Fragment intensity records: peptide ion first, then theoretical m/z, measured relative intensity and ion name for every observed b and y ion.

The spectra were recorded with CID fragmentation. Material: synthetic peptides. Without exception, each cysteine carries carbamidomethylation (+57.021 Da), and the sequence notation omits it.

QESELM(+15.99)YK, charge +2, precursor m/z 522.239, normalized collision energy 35
m/z 147.113; relInt 1; assignment y1
m/z 258.108; relInt 9; assignment b2
m/z 310.176; relInt 35; assignment y2
m/z 345.140; relInt 1; assignment b3
m/z 350.173; relInt 1; assignment y5(2+)
m/z 393.689; relInt 34; assignment y6(2+)
m/z 457.212; relInt 100; assignment y3
m/z 458.210; relInt 19; assignment y7(2+)
m/z 474.183; relInt 2; assignment b4
m/z 570.296; relInt 98; assignment y4
m/z 587.267; relInt 1; assignment b5
m/z 699.338; relInt 20; assignment y5
m/z 734.303; relInt 2; assignment b6
m/z 786.370; relInt 38; assignment y6
m/z 897.366; relInt 4; assignment b7
m/z 915.413; relInt 3; assignment y7

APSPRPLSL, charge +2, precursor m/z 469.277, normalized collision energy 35
m/z 132.102; relInt 1; assignment y1
m/z 169.097; relInt 14; assignment b2
m/z 219.134; relInt 17; assignment y2
m/z 255.145; relInt 1; assignment b5(2+)
m/z 256.129; relInt 13; assignment b3
m/z 293.190; relInt 1; assignment y5(2+)
m/z 303.672; relInt 1; assignment b6(2+)
m/z 332.218; relInt 1; assignment y3
m/z 341.716; relInt 5; assignment y6(2+)
m/z 353.182; relInt 2; assignment b4
m/z 360.214; relInt 2; assignment b7(2+)
m/z 385.232; relInt 27; assignment y7(2+)
m/z 403.730; relInt 19; assignment b8(2+)
m/z 429.271; relInt 14; assignment y4
m/z 433.758; relInt 100; assignment y8(2+)
m/z 509.283; relInt 10; assignment b5
m/z 585.372; relInt 3; assignment y5
m/z 606.336; relInt 1; assignment b6
m/z 682.425; relInt 50; assignment y6
m/z 719.420; relInt 14; assignment b7
m/z 769.457; relInt 49; assignment y7
m/z 806.452; relInt 14; assignment b8
m/z 866.509; relInt 2; assignment y8

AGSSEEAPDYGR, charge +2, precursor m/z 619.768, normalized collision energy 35
m/z 175.119; relInt 1; assignment y1
m/z 216.098; relInt 1; assignment b3
m/z 232.140; relInt 5; assignment y2
m/z 303.130; relInt 2; assignment b4
m/z 395.204; relInt 12; assignment y3
m/z 404.185; relInt 1; assignment y7(2+)
m/z 432.173; relInt 7; assignment b5
m/z 510.231; relInt 3; assignment y4
m/z 512.223; relInt 3; assignment y9(2+)
m/z 555.739; relInt 4; assignment y10(2+)
m/z 561.215; relInt 13; assignment b6
m/z 584.249; relInt 1; assignment y11(2+)
m/z 607.283; relInt 100; assignment y5
m/z 632.252; relInt 19; assignment b7
m/z 678.321; relInt 47; assignment y6
m/z 729.305; relInt 1; assignment b8
m/z 807.363; relInt 37; assignment y7
m/z 844.332; relInt 7; assignment b9
m/z 936.406; relInt 12; assignment y8
m/z 1007.395; relInt 5; assignment b10
m/z 1023.438; relInt 5; assignment y9
m/z 1064.417; relInt 1; assignment b11
m/z 1110.470; relInt 1; assignment y10

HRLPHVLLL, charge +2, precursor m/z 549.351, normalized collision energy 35
m/z 245.186; relInt 2; assignment y2
m/z 294.167; relInt 2; assignment b2
m/z 321.185; relInt 4; assignment b5(2+)
m/z 346.229; relInt 1; assignment y6(2+)
m/z 358.270; relInt 1; assignment y3
m/z 370.719; relInt 17; assignment b6(2+)
m/z 402.771; relInt 1; assignment y7(2+)
m/z 407.251; relInt 2; assignment b3
m/z 427.261; relInt 42; assignment b7(2+)
m/z 457.338; relInt 1; assignment y4
m/z 480.821; relInt 1; assignment y8(2+)
m/z 483.803; relInt 100; assignment b8(2+)
m/z 504.304; relInt 1; assignment b4
m/z 594.397; relInt 1; assignment y5
m/z 641.363; relInt 4; assignment b5
m/z 691.450; relInt 2; assignment y6
m/z 740.431; relInt 6; assignment b6
m/z 804.534; relInt 2; assignment y7
m/z 853.516; relInt 2; assignment b7
m/z 960.635; relInt 1; assignment y8
m/z 966.600; relInt 5; assignment b8

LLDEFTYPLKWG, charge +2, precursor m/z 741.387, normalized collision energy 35
m/z 227.175; relInt 4; assignment b2
m/z 262.119; relInt 17; assignment y2
m/z 342.202; relInt 13; assignment b3
m/z 382.211; relInt 3; assignment y6(2+)
m/z 390.214; relInt 14; assignment y3
m/z 471.245; relInt 17; assignment b4
m/z 503.298; relInt 5; assignment y4
m/z 506.269; relInt 6; assignment y8(2+)
m/z 570.790; relInt 5; assignment y9(2+)
m/z 600.350; relInt 99; assignment y5
m/z 610.832; relInt 22; assignment b10(2+)
m/z 628.303; relInt 34; assignment y10(2+)
m/z 703.871; relInt 100; assignment b11(2+)
m/z 719.361; relInt 99; assignment b6
m/z 763.414; relInt 25; assignment y6
m/z 864.461; relInt 52; assignment y7
m/z 882.424; relInt 37; assignment b7
m/z 979.477; relInt 4; assignment b8
m/z 1011.530; relInt 15; assignment y8
m/z 1092.561; relInt 9; assignment b9
m/z 1140.572; relInt 11; assignment y9
m/z 1220.656; relInt 52; assignment b10
m/z 1255.599; relInt 22; assignment y10
m/z 1368.683; relInt 3; assignment y11

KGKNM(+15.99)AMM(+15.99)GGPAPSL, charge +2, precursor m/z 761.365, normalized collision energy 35
m/z 219.134; relInt 1; assignment y2
m/z 314.219; relInt 2; assignment b3
m/z 316.187; relInt 28; assignment y3
m/z 387.224; relInt 5; assignment y4
m/z 389.191; relInt 3; assignment b7(2+)
m/z 428.262; relInt 4; assignment b4
m/z 462.709; relInt 1; assignment b8(2+)
m/z 484.277; relInt 8; assignment y5
m/z 491.219; relInt 1; assignment b9(2+)
m/z 519.730; relInt 1; assignment b10(2+)
m/z 541.298; relInt 7; assignment y6
m/z 568.256; relInt 1; assignment b11(2+)
m/z 575.297; relInt 13; assignment b5
m/z 598.320; relInt 7; assignment y7
m/z 603.775; relInt 15; assignment b12(2+)
m/z 646.334; relInt 19; assignment b6
m/z 652.301; relInt 13; assignment b13(2+)
m/z 695.817; relInt 100; assignment b14(2+)
m/z 697.317; relInt 80; assignment y14(2+)
m/z 745.355; relInt 10; assignment y8
m/z 777.375; relInt 7; assignment b7
m/z 876.395; relInt 10; assignment y9
m/z 924.410; relInt 3; assignment b8
m/z 947.432; relInt 8; assignment y10
m/z 981.431; relInt 4; assignment b9
m/z 1038.453; relInt 6; assignment b10
m/z 1094.468; relInt 2; assignment y11
m/z 1135.506; relInt 1; assignment b11
m/z 1206.543; relInt 38; assignment b12
m/z 1208.511; relInt 1; assignment y12
m/z 1390.628; relInt 1; assignment b14
m/z 1393.627; relInt 9; assignment y14